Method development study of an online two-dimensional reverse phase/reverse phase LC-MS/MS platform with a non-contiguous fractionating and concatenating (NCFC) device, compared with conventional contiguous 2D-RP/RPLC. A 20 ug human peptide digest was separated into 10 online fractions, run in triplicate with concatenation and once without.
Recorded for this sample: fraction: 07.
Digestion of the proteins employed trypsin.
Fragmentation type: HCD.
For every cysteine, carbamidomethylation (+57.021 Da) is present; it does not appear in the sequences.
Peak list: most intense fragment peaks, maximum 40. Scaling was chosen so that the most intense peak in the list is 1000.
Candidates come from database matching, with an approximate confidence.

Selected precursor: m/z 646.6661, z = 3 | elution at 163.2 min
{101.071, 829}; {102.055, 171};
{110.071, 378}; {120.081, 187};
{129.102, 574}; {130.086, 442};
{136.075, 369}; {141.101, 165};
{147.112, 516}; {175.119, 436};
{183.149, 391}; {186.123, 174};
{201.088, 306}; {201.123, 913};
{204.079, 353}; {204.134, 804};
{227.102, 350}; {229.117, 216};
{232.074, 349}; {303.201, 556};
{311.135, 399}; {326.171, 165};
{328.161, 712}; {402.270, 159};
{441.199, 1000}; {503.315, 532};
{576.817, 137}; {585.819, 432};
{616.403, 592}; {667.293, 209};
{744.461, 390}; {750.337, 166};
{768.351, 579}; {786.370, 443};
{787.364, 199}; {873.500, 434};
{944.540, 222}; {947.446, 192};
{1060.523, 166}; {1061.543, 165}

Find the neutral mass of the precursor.
1936.976 Da, calculated as (m/z − 1.00728) × 3.

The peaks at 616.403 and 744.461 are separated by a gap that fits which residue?
Spacing 128.058 -> glutamine (Q), residue mass 128.059.

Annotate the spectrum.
[(101.071, "a1"), (102.055, "immonium E"), (129.102, "y1-H2O"), (130.086, "y1-NH3"), (147.112, "y1"), (186.123, "y2-H2O"), (201.088, "EA internal"), (201.123, "TV internal"), (204.134, "y2"), (227.102, "PE internal"), (229.117, "LD internal"), (303.201, "y3"), (311.135, "b3-NH3"), (326.171, "PLD internal"), (328.161, "b3"), (402.270, "y4"), (441.199, "PLDD internal"), (503.315, "y5"), (576.817, "y11-H2O^2"), (585.819, "y11^2"), (616.403, "y6"), (667.293, "PLDDPE internal"), (744.461, "y7"), (750.337, "b7-H2O"), (768.351, "b7"), (873.500, "y8"), (944.540, "y9")]

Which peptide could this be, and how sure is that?
- QAQPLDDPEAEQLTVVGK	99%

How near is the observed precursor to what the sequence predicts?
Calculated m/z: 646.6653; error: +1.2 ppm.

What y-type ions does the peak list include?
y1, y2, y3, y4, y5, y6, y7, y8, y9 and y11.

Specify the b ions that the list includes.
b3 and b7.